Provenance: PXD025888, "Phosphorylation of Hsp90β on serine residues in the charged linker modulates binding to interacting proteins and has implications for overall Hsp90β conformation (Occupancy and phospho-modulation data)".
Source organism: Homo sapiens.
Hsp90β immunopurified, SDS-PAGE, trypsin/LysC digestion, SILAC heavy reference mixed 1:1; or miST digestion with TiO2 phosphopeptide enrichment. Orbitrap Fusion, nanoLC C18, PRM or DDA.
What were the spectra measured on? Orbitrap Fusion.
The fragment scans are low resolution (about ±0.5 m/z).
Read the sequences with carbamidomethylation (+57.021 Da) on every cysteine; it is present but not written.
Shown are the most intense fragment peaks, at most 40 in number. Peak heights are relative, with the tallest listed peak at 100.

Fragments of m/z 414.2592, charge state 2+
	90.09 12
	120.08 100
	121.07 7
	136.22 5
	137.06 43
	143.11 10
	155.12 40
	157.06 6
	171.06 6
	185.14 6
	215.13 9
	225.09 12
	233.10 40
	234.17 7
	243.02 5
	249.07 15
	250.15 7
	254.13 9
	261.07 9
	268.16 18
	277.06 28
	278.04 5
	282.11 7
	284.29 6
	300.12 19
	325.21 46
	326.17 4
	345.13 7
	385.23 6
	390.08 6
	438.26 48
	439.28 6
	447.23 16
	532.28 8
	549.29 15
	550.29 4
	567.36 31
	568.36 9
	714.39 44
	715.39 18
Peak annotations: 155.12 y1 +K(+8.01), 268.16 y2 +L, 325.21 y3 +G, 438.26 y4 +L, 567.36 y5 +E, 284.29 y5^2, 714.39 y6 +F, 261.07 b2 +IF, 390.08 b3 +E, 137.06 y1-H2O, 549.29 y5-H2O, 243.02 b2-H2O, 233.10 a2, 532.28 a5, 120.08 immonium F, 439.28 y4 iso1, 568.36 y5 iso1, 715.39 y6 iso1
Putative IDs:
#1 IFELGLK(+8.01) (99%)
Monoisotopic mass: 826.5044 Da
Precursor mass error: -0.7 ppm
Matched intensity: 70%
Bond coverage: 6 of 6
Protein match: Cleavage stimulation factor subunit 3 (CSTF3, Q12996)
Protein positions: 432-438
Order taken from the database: none